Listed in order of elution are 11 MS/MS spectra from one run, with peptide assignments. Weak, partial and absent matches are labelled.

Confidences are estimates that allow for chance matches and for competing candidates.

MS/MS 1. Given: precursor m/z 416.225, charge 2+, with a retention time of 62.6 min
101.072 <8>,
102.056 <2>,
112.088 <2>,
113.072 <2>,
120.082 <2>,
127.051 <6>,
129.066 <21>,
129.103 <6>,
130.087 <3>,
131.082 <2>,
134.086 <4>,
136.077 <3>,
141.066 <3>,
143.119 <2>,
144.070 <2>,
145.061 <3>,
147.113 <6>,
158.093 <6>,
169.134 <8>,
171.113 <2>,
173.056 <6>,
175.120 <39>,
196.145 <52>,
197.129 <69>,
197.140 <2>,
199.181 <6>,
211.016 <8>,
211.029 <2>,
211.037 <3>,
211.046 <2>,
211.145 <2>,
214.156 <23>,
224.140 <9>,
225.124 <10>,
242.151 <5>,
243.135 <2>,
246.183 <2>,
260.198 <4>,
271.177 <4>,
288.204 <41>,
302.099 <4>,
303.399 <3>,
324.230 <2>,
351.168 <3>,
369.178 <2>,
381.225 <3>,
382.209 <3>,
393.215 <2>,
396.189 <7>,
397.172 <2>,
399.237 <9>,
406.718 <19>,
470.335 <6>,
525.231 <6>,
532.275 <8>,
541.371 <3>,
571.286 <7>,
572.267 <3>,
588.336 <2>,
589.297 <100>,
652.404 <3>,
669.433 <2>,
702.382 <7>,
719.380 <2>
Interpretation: QIGDELR via the M+1 peak (firm, 99%)
Theoretical neutral mass: 829.4294 Da
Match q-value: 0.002
Residues whose order the peaks leave open: D4-E5
Assignments: 101.072 [a1] | 102.056 [imm(E)] | 112.088 [imm(R-17)] | 143.119 [int(IG-28)] | 145.061 [int(GD-28)] | 158.093 [y1-17] | 171.113 [int(IG)] | 173.056 [int(GD)] | 175.120 [y1] | 214.156 [a2] | 224.140 [b2-18] | 225.124 [b2-17] | 242.151 [b2] | 243.135 [int(EL)] | 271.177 [a3] | 288.204 [y2] | 302.099 [int(GDE)] | 396.189 [b4-18] | 397.172 [b4-17] | 399.237 [y3-18] | 406.718 [p-18^2] | 525.231 [b5-18] | 532.275 [y4] | 571.286 [y5-18] | 572.267 [y5-17] | 589.297 [y5] | 702.382 [y6]

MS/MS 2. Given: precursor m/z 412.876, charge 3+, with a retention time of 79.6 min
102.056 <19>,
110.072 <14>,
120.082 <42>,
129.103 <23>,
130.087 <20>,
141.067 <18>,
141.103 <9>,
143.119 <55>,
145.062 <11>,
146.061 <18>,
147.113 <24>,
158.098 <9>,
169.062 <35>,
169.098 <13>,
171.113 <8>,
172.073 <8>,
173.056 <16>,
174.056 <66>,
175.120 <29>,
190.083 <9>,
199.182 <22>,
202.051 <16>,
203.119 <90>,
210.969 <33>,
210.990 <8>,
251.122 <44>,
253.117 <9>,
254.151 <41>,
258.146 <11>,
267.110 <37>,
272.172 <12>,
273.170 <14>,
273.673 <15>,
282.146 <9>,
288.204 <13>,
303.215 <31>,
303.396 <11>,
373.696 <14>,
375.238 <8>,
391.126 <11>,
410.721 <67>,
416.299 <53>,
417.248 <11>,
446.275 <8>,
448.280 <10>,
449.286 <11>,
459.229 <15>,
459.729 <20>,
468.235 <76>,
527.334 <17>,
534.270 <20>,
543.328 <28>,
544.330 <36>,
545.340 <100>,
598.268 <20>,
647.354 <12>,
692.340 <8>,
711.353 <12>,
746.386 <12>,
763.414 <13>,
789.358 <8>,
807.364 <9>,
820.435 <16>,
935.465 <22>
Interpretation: unassigned

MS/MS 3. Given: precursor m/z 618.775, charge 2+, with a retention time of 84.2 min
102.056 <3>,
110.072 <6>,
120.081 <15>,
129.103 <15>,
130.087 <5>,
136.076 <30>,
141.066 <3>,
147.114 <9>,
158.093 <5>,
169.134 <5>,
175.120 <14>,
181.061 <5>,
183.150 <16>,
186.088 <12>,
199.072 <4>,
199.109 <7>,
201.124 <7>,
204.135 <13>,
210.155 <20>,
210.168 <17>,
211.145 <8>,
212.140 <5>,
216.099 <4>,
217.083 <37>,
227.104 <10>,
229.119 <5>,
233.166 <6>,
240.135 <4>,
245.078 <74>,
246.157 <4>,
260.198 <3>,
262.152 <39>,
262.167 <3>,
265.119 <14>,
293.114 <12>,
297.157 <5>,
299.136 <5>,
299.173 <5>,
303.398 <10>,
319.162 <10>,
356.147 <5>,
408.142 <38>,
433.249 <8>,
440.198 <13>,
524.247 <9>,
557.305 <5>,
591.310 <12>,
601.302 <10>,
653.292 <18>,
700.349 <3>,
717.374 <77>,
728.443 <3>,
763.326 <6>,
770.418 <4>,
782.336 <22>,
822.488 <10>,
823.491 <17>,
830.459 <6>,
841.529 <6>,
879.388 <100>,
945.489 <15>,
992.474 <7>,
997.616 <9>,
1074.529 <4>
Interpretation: DELPEEFDSR (firm, 99%)
Theoretical neutral mass: 1235.5306 Da
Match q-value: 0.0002
Residues whose order the peaks leave open: D1-E2, F7-D8
Assignments: 102.056 [imm(E)] | 120.081 [imm(F)] | 158.093 [y1-17] | 175.120 [y1] | 183.150 [int(LP-28)] | 199.109 [int(PE-28)] | 211.145 [int(LP)] | 217.083 [a2] | 227.104 [int(PE)] | 245.078 [b2] | 262.152 [y2] | 356.147 [int(PEE)] | 440.198 [y7^2] | 524.247 [y4] | 653.292 [y5] | 782.336 [y6] | 879.388 [y7] | 992.474 [y8]

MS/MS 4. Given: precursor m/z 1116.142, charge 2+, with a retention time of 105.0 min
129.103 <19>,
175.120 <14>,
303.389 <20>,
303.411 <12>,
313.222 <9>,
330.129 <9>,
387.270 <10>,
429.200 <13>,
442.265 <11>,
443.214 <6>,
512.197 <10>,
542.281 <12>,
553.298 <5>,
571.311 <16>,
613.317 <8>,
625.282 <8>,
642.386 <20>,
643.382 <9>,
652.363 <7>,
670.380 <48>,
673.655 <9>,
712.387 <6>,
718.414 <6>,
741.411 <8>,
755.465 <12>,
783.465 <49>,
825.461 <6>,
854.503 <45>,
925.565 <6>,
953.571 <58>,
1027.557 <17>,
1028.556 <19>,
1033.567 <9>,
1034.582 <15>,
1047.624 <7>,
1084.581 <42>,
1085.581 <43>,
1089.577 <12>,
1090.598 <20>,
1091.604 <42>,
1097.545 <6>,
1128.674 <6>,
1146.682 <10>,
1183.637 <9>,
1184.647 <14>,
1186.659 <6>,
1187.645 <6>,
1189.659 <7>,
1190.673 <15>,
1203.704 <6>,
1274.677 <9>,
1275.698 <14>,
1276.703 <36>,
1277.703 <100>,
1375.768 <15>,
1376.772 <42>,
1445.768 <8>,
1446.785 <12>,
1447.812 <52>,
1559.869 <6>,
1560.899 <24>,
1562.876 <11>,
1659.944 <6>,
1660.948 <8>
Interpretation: DGARLALGSVSGAVLLFESVLR via the M+1 peak (speculative, 30%); alternatively LTLENVIFDRGGSVTTKKPR (speculative, 25%)
More than one sequence is compatible with the scan.
Assignments for the leading candidate: 175.120 [y1] | 387.270 [y3] | 1027.557 [b11] | 1028.556 [b21^2] | 1084.581 [b12] | 1085.581 [b12 M+1] | 1128.674 [y10-18] | 1146.682 [y10] | 1203.704 [y11]

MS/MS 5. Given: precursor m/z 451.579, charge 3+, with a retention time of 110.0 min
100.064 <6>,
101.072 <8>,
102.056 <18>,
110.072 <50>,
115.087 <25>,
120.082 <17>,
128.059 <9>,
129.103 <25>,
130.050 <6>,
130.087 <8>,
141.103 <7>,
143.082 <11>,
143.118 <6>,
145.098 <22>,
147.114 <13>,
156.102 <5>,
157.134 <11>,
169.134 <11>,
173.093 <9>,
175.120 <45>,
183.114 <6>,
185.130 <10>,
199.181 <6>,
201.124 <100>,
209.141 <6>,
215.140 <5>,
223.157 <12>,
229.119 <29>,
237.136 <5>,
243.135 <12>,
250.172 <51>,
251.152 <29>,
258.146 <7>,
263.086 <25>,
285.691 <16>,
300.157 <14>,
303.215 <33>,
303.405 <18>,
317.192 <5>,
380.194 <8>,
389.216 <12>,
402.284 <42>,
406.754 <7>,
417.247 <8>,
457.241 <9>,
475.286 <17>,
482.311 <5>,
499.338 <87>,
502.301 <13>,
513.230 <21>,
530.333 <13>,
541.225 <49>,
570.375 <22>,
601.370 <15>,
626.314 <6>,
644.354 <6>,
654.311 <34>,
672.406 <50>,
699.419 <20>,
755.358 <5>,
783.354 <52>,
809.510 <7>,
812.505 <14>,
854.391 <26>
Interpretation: C(+39.99)FLHLEAPVKR (fair, 70%)
Assignments: 102.056 [imm(E)] | 110.072 [imm(H)] | 120.082 [imm(F)] | 175.120 [y1] | 215.140 [int(LE-28)] | 223.157 [int(LH-28)] | 243.135 [int(LE)] | 250.172 [y4^2] | 251.152 [int(LH)] | 263.086 [a2] | 285.691 [y5^2] | 303.215 [y2] | 317.192 [y8^3] | 380.194 [int(HLE)] | 402.284 [y3] | 406.754 [y7^2] | 475.286 [y8^2] | 482.311 [y4-17] | 499.338 [y4] | 513.230 [a4] | 541.225 [b4] | 570.375 [y5] | 626.314 [a5] | 654.311 [b5] | 699.419 [y6] | 755.358 [a6] | 783.354 [b6] | 812.505 [y7] | 854.391 [b7]

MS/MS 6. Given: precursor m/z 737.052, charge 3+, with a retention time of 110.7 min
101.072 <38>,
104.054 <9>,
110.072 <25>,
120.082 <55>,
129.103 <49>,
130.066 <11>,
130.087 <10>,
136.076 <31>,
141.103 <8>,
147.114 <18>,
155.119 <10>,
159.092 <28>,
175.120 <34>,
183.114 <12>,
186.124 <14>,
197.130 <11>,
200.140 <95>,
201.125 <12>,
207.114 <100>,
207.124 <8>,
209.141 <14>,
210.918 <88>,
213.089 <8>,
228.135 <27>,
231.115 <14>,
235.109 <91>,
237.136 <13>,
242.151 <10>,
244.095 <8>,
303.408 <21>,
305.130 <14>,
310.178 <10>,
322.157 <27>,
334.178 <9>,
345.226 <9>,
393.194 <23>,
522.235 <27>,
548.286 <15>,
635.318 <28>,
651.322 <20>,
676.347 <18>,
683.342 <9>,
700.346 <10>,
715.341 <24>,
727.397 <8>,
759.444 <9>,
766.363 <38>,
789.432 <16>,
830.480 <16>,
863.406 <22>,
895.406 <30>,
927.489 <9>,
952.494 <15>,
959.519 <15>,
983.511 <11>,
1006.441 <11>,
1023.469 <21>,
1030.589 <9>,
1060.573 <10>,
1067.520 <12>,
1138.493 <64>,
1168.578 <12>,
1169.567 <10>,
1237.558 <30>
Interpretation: NIQSIGKADLTDYIQTHYK via the M+1 peak (firm, 99%)
Theoretical neutral mass: 2207.1222 Da
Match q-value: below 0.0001
Residues whose order the peaks leave open: N1-I2, Q3-D9, T16-H17
Assignments: 101.072 [imm(Q)] | 110.072 [imm(H)] | 129.103 [y1-18] | 130.087 [y1-17] | 136.076 [imm(Y)] | 147.114 [y1] | 200.140 [a2] | 228.135 [b2] | 310.178 [y2] | 548.286 [y4] | 676.347 [y5] | 789.432 [y6] | 927.489 [b9] | 952.494 [y7] | 1067.520 [y8] | 1168.578 [y9]

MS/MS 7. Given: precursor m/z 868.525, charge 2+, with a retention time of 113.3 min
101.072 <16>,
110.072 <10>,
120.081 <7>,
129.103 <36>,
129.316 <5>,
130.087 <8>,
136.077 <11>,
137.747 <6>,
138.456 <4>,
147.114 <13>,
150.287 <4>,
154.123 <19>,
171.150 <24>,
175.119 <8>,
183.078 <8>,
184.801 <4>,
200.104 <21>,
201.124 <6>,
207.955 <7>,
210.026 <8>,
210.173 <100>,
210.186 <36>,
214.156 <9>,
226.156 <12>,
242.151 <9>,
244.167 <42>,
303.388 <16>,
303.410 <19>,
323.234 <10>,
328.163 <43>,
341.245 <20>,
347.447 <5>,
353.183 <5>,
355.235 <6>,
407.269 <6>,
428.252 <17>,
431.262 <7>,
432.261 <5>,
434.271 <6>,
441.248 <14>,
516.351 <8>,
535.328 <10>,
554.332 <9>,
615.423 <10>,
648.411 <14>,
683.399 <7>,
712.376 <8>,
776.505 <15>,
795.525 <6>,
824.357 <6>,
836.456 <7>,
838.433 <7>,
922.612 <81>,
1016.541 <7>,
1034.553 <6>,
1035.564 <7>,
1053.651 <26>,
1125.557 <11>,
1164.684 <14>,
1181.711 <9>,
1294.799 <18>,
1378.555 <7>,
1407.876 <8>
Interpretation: AQQILQMPPIVQIKK via the M+1 peak (firm, 99%)
Theoretical neutral mass: 1734.0226 Da
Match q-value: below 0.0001
Residues whose order the peaks leave open: A1-Q2, P8-I10, Q12-K14
Assignments: 101.072 [imm(Q)] | 129.103 [y1-18] | 130.087 [y1-17] | 147.114 [y1] | 183.078 [b2-17] | 200.104 [b2] | 328.163 [b3] | 355.235 [int(QIL)] | 407.269 [int(PPIV)] | 441.248 [b4] | 516.351 [y4] | 535.328 [int(PPIVQ)] | 554.332 [b5] | 615.423 [y5] | 648.411 [int(PPIVQI)] | 922.612 [y8] | 1053.651 [y9] | 1164.684 [y10-17] | 1181.711 [y10] | 1294.799 [y11] | 1407.876 [y12]

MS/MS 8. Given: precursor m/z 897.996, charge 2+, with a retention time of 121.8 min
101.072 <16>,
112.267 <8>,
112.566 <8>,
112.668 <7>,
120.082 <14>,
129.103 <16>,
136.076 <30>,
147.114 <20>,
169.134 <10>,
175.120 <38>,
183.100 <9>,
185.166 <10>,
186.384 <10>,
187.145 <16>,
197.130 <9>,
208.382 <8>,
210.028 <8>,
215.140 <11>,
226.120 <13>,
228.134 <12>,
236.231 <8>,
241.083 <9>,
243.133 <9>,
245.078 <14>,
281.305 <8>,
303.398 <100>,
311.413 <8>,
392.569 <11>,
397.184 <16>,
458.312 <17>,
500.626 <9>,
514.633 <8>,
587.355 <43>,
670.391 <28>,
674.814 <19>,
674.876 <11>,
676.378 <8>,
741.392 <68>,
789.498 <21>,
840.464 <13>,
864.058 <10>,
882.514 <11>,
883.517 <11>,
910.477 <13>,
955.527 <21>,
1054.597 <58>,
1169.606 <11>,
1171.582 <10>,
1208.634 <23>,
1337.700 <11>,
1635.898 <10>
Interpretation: (+27.99)-RTGAIVDVPVGDELLGR (speculative, 35%)
Assignments: 175.120 [y1] | 397.184 [b4-17] | 458.312 [y4] | 587.355 [y5] | 741.392 [b7] | 840.464 [b8] | 955.527 [y9] | 1054.597 [y10] | 1208.634 [b12]

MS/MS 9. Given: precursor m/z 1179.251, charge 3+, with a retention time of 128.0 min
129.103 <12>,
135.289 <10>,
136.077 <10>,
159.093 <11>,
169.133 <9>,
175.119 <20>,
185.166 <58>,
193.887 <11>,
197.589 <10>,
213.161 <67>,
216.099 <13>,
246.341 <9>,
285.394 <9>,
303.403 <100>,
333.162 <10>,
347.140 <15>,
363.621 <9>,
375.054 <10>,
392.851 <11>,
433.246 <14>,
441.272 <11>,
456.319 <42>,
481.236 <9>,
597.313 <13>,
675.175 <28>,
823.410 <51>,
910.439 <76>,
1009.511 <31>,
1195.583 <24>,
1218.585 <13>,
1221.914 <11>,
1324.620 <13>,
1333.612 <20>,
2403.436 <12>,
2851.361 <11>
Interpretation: LVLDNGSAASATGDVHGNIDGVFEWVSPEGEHVR via the M+1 peak (tentative, 55%); alternatively LVLDNGSAASATGDVHGN(+0.98)IDGVFEWVSPEGEHVR (speculative, 20%); alternatively LVLDN(+0.98)GSAASATGDVHGNIDGVFEWVSPEGEHVR (speculative, 15%)
Deamidation and a 13C precursor both add about 1 Da.
Assignments for the leading candidate: 159.093 [imm(W)] | 175.119 [y1] | 185.166 [a2] | 213.161 [b2] | 216.099 [int(GSA)] | 441.272 [b4] | 597.313 [y5] | 823.410 [y7] | 910.439 [y8] | 1009.511 [y9] | 1195.583 [y10] | 1324.620 [y11]

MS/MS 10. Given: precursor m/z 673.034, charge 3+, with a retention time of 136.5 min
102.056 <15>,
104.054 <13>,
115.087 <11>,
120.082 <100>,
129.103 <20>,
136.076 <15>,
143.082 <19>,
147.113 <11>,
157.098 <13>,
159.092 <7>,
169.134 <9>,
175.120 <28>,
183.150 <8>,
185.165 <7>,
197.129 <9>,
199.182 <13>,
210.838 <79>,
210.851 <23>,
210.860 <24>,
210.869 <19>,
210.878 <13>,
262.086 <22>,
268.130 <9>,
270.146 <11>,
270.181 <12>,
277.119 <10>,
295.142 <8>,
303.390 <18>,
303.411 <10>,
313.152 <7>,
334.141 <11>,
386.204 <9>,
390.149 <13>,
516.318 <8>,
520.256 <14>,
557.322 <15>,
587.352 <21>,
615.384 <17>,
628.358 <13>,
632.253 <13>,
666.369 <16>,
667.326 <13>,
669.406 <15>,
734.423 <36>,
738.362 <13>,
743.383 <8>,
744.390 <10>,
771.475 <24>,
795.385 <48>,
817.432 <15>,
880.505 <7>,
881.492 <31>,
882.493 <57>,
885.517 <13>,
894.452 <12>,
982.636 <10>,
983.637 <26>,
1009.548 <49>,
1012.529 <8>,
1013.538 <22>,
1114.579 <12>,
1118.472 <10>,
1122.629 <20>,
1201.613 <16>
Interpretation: RLPNANLTELVGAFGNMAK via the M+1 peak (firm, 99%)
Theoretical neutral mass: 2015.0622 Da
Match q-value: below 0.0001
Residues whose order the peaks leave open: R1-N6, L7-T8, G15-A18
Assignments: 102.056 [imm(E)] | 104.054 [imm(M)] | 120.082 [imm(F)] | 129.103 [y1-18] | 147.113 [y1] | 175.120 [b3-18^2] | 270.181 [int(LVG)] | 520.256 [y5] | 666.369 [b6] | 667.326 [y6] | 738.362 [y7] | 795.385 [y8] | 880.505 [b8] | 894.452 [y9] | 1009.548 [b9] | 1122.629 [b10]

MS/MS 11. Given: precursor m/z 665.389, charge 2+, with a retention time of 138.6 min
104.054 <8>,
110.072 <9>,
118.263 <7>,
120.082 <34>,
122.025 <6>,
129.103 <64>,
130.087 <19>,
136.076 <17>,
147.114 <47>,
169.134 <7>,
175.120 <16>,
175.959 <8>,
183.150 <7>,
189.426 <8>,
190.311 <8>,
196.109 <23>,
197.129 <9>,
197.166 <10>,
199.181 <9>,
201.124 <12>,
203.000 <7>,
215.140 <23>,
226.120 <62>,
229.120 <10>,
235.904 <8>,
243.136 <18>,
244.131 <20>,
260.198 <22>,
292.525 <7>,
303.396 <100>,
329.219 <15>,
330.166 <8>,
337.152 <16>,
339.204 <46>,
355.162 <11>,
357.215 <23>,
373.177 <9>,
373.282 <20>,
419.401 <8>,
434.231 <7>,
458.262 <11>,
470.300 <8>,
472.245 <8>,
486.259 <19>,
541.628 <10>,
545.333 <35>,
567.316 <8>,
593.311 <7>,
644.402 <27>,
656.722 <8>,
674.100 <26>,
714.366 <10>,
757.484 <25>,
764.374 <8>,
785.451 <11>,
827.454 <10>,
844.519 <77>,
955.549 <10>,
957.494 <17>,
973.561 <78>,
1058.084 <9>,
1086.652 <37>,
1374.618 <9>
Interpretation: (+27.99)-SKLESLVGDLIK (good, 85%)
Theoretical neutral mass: 1328.7551 Da
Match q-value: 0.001
Residues whose order the peaks leave open: S1-K2, G8-D9
Assignments: 129.103 [y1-18] | 130.087 [y1-17] | 147.114 [y1] | 201.124 [int(SL)] | 215.140 [int(LE-28)] | 226.120 [b2-18] | 229.120 [int(DL)] | 243.136 [int(LE)] | 244.131 [b2] | 260.198 [y2] | 329.219 [a3] | 330.166 [int(LES)] | 339.204 [b3-18] | 357.215 [b3] | 373.282 [y3] | 458.262 [a4] | 470.300 [y4-18] | 486.259 [b4] | 545.333 [y5] | 644.402 [y6] | 757.484 [y7] | 785.451 [b7] | 844.519 [y8] | 955.549 [y9-18] | 957.494 [b9] | 973.561 [y9] | 1086.652 [y10]

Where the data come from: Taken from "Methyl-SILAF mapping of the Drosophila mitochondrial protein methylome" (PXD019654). Material from Drosophila melanogaster was analysed. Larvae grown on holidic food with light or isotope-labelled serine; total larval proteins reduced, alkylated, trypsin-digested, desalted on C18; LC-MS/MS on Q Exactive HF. Protease used: trypsin. Method used for fragmentation: HCD.